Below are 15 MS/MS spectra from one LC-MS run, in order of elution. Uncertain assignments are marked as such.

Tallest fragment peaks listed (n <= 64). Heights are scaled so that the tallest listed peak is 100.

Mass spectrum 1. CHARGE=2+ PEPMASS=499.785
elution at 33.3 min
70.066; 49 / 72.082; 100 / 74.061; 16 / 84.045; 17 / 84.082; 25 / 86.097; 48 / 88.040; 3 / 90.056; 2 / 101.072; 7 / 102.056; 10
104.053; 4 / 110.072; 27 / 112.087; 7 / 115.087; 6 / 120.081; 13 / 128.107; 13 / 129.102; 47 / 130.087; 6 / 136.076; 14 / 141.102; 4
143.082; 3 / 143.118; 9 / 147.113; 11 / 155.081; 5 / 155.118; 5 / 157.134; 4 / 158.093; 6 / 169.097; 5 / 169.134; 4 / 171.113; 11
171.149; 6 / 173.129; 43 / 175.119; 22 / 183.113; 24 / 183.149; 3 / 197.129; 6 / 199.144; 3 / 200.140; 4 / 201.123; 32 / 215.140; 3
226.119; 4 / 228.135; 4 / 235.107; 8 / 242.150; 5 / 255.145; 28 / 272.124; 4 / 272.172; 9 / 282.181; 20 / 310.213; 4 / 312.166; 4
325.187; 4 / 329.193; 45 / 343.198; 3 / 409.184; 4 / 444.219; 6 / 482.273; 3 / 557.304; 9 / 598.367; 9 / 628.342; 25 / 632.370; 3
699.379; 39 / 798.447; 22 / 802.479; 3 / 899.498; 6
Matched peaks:
mz,ion
175.119,y1
272.172,y2
329.193,y3
798.447,y7
201.123,b2
158.093,y1-NH3
255.145,y2-NH3
312.166,y3-NH3
183.113,b2-H2O
173.129,a2
70.066,Imm-P
84.045,Imm-Q-NH3
86.097,Imm-L/I
88.040,Imm-D
101.072,Imm-Q
112.087,Imm-R-NH3
Hits:
- SLDLQIGPR [toss-up, 40%]

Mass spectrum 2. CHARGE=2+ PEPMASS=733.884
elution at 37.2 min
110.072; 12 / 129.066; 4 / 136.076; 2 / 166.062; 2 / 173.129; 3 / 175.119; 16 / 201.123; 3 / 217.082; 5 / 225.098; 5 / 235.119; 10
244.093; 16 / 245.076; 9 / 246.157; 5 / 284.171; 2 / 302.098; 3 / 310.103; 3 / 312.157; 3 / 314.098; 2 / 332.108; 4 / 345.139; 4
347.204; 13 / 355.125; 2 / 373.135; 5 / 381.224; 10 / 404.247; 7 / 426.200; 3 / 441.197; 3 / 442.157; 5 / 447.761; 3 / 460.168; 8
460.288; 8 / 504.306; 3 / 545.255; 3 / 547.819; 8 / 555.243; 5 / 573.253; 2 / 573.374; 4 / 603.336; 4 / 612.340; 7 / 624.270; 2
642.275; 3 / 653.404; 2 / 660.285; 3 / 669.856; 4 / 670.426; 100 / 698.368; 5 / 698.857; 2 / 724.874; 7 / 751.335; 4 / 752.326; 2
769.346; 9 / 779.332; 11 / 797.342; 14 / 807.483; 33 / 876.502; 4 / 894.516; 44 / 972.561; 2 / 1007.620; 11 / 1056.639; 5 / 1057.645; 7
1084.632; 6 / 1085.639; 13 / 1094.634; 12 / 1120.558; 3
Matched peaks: -
Hits: unidentified

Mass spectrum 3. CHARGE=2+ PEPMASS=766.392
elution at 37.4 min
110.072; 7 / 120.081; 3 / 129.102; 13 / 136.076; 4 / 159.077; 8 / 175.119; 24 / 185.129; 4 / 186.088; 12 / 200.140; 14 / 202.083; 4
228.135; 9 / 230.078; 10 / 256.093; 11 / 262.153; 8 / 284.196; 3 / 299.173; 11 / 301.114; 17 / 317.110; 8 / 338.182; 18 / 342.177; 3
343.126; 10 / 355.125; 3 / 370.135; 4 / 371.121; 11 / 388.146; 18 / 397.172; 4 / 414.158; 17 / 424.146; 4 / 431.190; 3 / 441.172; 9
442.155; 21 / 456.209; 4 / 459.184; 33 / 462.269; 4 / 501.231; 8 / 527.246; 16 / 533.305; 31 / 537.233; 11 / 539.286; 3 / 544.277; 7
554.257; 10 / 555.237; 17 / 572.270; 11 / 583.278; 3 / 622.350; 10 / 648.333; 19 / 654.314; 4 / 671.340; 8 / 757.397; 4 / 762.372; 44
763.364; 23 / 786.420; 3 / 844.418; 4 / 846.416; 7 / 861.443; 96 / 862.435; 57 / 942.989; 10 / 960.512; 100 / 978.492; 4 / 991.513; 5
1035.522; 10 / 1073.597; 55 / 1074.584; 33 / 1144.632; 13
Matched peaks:
mz,ion
175.119,y1
262.153,y2
462.269,y4
533.305,y5
648.333,y6
762.372,y7
861.443,y8
960.512,y9
1073.597,y10
1144.632,y11
159.077,b2
844.418,y8-NH3
256.093,b3-NH3
370.135,b4-NH3
441.172,b5-NH3
554.257,b6-NH3
185.129,internal-AL
186.088,internal-NA
202.083,internal-SN
230.078,internal-ND
284.196,internal-ALV
299.173,internal-NAL
301.114,internal-NDA
Hits:
- ASNNALVVNDATVSR with an M+1 precursor [very likely, 90%]
Modified residues: none; Bonds covered: 11 of 14

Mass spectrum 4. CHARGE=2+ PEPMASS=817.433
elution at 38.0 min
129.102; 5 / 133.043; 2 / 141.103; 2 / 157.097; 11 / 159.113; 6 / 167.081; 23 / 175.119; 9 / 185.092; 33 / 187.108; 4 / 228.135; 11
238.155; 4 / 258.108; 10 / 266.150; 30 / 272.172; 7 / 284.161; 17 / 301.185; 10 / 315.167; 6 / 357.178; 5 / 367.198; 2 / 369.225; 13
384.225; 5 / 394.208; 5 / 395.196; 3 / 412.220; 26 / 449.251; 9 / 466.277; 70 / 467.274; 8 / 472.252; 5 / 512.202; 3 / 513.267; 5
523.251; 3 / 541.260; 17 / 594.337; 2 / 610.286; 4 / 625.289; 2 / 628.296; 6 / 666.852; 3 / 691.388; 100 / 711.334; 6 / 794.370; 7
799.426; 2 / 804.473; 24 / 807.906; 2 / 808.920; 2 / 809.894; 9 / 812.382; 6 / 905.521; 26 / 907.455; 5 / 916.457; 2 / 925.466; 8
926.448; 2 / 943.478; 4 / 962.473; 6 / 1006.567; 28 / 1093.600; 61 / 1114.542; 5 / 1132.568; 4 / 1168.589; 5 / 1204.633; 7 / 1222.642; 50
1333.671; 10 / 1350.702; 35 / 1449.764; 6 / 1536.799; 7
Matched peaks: -
Hits: none found

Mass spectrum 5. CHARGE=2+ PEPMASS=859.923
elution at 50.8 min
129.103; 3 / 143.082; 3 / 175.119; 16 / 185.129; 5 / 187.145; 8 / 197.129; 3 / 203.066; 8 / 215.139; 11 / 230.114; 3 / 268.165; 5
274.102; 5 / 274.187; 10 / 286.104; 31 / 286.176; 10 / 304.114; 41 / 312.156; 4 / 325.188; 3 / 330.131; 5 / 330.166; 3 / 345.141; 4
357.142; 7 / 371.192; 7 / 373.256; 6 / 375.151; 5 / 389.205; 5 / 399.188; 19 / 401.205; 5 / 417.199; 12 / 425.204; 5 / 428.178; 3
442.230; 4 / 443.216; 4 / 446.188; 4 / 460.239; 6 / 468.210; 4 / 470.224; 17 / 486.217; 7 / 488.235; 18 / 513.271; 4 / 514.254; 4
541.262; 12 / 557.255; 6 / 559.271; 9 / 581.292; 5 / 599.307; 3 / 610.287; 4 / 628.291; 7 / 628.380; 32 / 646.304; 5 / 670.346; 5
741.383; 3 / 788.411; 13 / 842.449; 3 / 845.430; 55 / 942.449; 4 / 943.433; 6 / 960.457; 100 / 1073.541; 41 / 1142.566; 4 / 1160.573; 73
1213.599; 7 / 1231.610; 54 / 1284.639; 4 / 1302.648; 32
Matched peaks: -
Hits: unknown

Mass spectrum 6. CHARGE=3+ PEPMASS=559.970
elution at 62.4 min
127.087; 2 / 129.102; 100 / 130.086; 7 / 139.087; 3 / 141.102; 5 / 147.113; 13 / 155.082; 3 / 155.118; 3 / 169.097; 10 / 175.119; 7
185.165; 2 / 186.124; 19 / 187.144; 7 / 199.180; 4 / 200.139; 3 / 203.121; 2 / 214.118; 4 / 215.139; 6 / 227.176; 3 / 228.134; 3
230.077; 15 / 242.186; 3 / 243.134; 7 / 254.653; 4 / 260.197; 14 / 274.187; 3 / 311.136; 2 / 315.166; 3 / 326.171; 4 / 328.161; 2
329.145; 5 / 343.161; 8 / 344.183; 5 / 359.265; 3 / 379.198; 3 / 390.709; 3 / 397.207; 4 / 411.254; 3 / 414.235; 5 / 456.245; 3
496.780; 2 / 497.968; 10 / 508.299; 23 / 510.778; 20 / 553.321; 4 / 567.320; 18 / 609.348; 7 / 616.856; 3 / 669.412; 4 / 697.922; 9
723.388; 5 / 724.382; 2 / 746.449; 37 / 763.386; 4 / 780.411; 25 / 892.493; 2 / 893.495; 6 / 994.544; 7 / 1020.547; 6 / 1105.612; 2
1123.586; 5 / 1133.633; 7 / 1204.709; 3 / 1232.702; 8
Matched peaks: -
Hits: none found

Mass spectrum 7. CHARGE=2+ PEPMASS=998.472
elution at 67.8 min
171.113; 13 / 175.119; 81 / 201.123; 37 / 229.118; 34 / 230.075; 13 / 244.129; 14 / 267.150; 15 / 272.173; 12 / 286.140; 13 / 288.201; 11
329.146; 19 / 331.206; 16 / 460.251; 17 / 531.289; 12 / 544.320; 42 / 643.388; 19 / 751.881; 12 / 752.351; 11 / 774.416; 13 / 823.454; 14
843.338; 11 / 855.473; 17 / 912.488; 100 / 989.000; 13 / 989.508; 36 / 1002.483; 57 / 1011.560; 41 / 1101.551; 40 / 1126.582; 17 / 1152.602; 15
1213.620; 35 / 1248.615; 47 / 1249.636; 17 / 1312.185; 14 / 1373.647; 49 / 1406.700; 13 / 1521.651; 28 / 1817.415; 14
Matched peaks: -
Hits: no reliable match

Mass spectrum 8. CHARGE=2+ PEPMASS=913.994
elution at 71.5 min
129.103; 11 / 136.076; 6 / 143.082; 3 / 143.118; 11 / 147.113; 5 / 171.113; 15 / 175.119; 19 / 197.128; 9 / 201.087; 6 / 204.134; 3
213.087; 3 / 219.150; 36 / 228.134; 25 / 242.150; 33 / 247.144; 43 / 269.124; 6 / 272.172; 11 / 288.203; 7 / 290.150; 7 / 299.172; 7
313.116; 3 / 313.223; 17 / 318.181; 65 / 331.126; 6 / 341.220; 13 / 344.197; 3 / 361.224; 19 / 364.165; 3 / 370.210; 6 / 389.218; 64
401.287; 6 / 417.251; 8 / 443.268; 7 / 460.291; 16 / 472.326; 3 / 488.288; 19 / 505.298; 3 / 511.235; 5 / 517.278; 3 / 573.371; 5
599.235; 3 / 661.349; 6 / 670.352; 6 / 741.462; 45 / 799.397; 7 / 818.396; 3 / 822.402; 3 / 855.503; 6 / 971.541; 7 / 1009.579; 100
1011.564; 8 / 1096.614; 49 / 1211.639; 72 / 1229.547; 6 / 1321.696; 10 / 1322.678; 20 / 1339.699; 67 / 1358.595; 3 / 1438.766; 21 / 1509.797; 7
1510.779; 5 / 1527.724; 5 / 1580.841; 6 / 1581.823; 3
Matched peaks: -
Hits: no confident match

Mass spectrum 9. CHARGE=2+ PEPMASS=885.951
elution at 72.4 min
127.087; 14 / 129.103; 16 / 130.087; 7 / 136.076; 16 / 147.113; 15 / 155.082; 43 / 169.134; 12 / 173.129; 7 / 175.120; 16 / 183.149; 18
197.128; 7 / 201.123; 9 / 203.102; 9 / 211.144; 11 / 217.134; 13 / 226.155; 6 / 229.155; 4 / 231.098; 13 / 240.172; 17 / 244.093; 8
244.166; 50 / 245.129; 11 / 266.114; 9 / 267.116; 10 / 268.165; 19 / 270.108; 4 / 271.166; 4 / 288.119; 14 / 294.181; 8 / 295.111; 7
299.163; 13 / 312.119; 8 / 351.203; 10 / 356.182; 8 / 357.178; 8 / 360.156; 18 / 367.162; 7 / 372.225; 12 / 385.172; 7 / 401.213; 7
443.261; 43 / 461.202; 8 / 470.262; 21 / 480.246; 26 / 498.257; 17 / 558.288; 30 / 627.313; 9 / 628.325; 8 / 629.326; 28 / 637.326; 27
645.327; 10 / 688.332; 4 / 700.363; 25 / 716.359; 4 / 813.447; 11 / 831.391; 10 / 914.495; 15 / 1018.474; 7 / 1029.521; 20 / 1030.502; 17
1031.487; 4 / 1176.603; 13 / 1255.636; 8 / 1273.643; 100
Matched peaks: -
Hits: none found

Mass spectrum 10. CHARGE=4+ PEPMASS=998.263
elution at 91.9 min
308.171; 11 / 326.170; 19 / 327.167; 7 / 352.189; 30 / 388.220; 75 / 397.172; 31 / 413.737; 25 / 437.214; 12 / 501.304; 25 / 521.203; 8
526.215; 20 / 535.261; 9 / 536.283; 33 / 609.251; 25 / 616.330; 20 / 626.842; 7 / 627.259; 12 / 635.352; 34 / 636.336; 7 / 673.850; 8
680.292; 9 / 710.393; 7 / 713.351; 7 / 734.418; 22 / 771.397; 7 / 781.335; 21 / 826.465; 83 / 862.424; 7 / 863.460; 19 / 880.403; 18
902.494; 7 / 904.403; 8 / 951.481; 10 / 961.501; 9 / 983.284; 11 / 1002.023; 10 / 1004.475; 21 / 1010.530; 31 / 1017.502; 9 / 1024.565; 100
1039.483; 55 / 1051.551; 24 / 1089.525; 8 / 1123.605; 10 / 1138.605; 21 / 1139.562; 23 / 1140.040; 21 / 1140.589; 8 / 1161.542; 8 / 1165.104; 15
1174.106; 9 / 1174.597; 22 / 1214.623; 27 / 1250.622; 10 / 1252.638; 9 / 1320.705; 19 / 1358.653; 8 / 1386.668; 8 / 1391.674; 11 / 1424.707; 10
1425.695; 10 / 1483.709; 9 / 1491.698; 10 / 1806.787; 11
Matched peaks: -
Hits: no confident match

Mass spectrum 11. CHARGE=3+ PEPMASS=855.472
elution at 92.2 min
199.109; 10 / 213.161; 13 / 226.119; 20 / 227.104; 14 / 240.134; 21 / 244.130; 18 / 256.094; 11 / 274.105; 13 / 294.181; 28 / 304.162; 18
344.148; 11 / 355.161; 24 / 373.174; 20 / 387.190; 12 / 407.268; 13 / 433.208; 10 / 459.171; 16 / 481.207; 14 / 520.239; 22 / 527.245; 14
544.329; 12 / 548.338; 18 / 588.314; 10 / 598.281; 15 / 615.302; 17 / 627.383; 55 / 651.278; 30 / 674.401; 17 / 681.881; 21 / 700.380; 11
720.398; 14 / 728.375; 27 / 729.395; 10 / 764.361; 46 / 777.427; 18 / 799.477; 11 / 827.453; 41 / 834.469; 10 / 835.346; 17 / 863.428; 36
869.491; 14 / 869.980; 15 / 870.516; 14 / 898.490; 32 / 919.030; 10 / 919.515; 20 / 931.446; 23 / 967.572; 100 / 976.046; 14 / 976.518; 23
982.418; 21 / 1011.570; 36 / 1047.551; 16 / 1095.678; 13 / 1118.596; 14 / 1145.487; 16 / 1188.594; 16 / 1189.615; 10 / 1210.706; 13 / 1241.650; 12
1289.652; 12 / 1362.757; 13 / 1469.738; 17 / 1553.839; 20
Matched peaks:
mz,ion
294.181,y2
407.268,y3
544.329,y4
799.477,y7
870.516,y8
967.572,y9
1095.678,y10
548.338,y10++
1210.706,y11
373.174,b3
615.302,b5
728.375,b6
827.453,b7
898.490,b8
1011.570,b9
240.134,b2-H2O
355.161,b3-H2O
598.281,b5-NH3
344.148,internal-DLD
Hits:
- KEDLEIVAINDLDKPAALAHLFK with an M+1 precursor [very likely, 90%]
Modified residues: none; Bonds covered: 14 of 22

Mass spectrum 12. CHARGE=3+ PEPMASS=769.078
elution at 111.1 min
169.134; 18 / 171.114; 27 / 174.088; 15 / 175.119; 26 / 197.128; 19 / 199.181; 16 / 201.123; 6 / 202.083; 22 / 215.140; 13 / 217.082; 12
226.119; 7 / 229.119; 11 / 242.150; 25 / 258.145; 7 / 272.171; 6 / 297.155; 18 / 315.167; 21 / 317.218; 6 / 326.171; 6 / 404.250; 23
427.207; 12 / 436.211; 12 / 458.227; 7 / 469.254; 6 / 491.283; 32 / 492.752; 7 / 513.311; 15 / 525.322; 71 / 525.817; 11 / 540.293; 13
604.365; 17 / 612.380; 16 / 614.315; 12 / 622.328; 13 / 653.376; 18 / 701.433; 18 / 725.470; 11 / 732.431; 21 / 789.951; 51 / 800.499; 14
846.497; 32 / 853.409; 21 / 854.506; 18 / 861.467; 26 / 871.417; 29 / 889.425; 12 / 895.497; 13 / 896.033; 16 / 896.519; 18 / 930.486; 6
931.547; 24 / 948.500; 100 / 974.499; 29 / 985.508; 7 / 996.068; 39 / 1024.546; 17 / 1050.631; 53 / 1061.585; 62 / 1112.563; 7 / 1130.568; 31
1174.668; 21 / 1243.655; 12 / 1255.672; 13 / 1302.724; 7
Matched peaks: -
Hits: unidentified

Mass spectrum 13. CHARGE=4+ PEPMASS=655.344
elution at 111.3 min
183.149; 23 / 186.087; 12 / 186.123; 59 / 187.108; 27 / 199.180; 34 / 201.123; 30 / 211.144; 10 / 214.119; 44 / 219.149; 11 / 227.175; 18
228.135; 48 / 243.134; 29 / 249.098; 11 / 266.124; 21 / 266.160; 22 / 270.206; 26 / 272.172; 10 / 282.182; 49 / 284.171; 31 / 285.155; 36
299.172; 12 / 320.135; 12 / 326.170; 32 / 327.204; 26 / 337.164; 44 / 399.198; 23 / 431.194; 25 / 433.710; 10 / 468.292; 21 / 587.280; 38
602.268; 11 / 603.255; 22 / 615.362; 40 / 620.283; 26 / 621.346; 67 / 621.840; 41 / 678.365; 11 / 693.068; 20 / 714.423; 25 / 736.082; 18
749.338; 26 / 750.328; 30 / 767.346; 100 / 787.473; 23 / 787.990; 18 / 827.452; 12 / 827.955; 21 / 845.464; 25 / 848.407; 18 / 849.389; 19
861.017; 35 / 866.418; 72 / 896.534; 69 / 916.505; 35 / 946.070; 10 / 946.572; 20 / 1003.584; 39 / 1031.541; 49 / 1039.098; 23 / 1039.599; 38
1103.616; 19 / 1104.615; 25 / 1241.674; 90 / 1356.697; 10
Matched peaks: -
Hits: unidentified

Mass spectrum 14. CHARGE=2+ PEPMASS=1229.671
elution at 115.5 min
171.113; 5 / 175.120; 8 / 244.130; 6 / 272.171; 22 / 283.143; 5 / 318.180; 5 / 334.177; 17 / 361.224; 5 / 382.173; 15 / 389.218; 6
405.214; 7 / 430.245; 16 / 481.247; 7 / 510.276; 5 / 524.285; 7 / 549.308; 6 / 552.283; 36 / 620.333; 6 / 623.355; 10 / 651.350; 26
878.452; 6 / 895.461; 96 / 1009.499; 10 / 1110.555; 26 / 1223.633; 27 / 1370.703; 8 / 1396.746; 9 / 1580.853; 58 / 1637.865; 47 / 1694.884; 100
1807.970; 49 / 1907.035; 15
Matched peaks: -
Hits: none found

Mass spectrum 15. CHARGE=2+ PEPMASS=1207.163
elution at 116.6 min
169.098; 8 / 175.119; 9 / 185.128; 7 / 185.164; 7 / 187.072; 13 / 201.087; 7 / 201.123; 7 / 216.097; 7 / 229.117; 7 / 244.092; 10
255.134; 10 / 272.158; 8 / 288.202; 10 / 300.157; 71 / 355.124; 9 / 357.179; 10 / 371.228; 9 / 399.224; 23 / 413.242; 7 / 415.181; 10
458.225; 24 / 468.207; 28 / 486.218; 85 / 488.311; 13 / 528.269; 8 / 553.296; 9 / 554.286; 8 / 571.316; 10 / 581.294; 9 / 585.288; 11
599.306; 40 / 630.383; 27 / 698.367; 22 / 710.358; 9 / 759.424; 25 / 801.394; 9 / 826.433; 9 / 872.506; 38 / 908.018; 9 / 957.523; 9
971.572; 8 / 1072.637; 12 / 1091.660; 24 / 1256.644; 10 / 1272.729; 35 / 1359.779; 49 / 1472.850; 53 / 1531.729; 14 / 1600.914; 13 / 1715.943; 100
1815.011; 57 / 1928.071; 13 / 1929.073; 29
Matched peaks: -
Hits: unidentified

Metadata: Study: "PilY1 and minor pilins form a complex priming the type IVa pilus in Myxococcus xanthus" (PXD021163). Sample: Myxococcus xanthus DK 1622. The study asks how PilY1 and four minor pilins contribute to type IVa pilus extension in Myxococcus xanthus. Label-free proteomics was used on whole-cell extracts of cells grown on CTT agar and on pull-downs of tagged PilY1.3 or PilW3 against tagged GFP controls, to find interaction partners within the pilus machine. The sample: strain: DK1622 derivative. Proteolytic enzyme: trypsin. Mass spectrometer used: Q Exactive.